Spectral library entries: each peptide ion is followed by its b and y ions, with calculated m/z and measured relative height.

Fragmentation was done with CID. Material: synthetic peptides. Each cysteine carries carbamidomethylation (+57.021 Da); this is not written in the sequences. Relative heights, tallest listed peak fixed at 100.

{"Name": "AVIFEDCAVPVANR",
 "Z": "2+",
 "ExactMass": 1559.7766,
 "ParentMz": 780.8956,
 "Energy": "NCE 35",
 "mzs": [289.162, 360.199, 556.320, 560.308, 639.301, 655.389, 675.335, 695.843, 726.426, 835.365, 886.456, 906.403, 1001.483, 1005.471, 1130.526, 1201.592, 1272.629, 1277.594],
 "intensities": [1, 6, 100, 2, 4, 8, 2, 3, 4, 3, 3, 7, 4, 69, 3, 4, 3, 2],
 "ann": ["y2", "y3", "y5", "b5", "y11++", "y6", "b6", "y12++", "y7", "b7", "y8", "b8", "y9", "b9", "y10", "b11", "b12", "y11"]}

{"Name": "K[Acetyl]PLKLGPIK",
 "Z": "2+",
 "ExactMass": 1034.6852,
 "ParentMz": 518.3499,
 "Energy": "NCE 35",
 "mzs": [147.113, 260.197, 268.166, 357.250, 381.250, 384.771, 388.755, 414.271, 433.297, 445.297, 509.345, 527.355, 622.429, 655.450, 679.450, 768.534, 776.503, 865.587, 889.587],
 "intensities": [2, 2, 20, 7, 32, 4, 5, 26, 31, 18, 100, 22, 17, 28, 13, 48, 5, 62, 71],
 "ann": ["y1", "y2", "b2", "y3", "b3", "y7++", "b7++", "y4", "y8++", "b8++", "b4", "y5", "b5", "y6", "b6", "y7", "b7", "y8", "b8"]}

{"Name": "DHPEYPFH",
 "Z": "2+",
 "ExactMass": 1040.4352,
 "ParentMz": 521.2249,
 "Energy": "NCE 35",
 "mzs": [156.077, 253.093, 303.145, 346.656, 350.146, 370.156, 395.182, 400.198, 443.690, 463.711, 479.188, 563.261, 642.252, 692.304, 789.357, 886.373],
 "intensities": [6, 61, 6, 4, 2, 2, 9, 15, 6, 28, 8, 10, 8, 2, 100, 19],
 "ann": ["y1", "b2", "y2", "y5++", "b3", "b6++", "y6++", "y3", "b7++", "y7++", "b4", "y4", "b5", "y5", "y6", "b7"]}

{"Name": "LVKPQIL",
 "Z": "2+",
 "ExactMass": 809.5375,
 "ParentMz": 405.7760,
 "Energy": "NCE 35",
 "mzs": [132.102, 213.160, 245.186, 283.687, 340.229, 341.255, 349.234, 470.297, 566.366, 598.392, 679.450, 697.461],
 "intensities": [7, 32, 5, 1, 30, 3, 11, 12, 12, 100, 34, 7],
 "ann": ["y1", "b2", "y2", "b5++", "b6++", "b3", "y6++", "y4", "b5", "y5", "b6", "y6"]}

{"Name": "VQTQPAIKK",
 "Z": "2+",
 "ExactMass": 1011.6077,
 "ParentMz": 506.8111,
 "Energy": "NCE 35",
 "mzs": [147.113, 228.134, 230.168, 275.208, 329.182, 388.292, 393.248, 433.758, 457.241, 459.329, 556.382, 625.330, 684.440, 738.414, 785.488, 866.509],
 "intensities": [3, 33, 2, 10, 6, 3, 4, 2, 21, 1, 36, 3, 11, 9, 100, 4],
 "ann": ["y1", "b2", "y4++", "y2", "b3", "y3", "y7++", "b8++", "b4", "y4", "y5", "b6", "y6", "b7", "y7", "b8"]}

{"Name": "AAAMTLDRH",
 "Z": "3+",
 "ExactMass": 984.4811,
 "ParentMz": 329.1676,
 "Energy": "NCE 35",
 "mzs": [143.081, 156.077, 156.593, 214.119, 270.648, 312.178, 321.172, 386.692, 415.713, 422.211, 427.205, 446.207, 457.729, 641.337],
 "intensities": [12, 5, 2, 2, 3, 4, 4, 14, 2, 100, 3, 3, 25, 2],
 "ann": ["b2", "y1", "y2++", "b3", "y4++", "y2", "y5++", "y6++", "b8++", "y7++", "y3", "b5", "y8++", "y5"]}

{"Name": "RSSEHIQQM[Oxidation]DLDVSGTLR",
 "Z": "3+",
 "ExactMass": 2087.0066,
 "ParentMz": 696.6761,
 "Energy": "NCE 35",
 "mzs": [244.140, 288.203, 299.141, 331.172, 355.683, 374.203, 389.251, 419.712, 430.745, 446.272, 460.215, 483.741, 488.259, 533.304, 557.259, 561.777, 597.274, 614.772, 625.806, 632.373, 671.314, 689.835, 710.358, 728.828, 746.377, 747.400, 778.362, 814.907, 821.878, 838.417, 850.389, 860.484, 879.428, 900.913, 922.944, 957.455, 966.475, 975.511, 1122.546, 1250.604, 1378.663],
 "intensities": [10, 10, 10, 6, 13, 10, 13, 35, 10, 13, 16, 26, 3, 52, 23, 19, 71, 68, 42, 100, 68, 48, 61, 55, 26, 55, 26, 6, 13, 29, 13, 39, 35, 6, 16, 19, 19, 42, 16, 13, 6],
 "ann": ["b2", "y2", "b5++", "b3", "b6++", "y7++", "y3", "b7++", "y8++", "y4", "b4", "b8++", "y9++", "y5", "b9++", "y10++", "b5", "b10++", "y11++", "y6", "b11++", "y12++", "b6", "b12++", "y13++", "y7", "b13++", "y14++", "b14++", "b7", "b15++", "y8", "y15++", "b16++", "y16++", "b17++", "b8", "y9", "y10", "y11", "y12"]}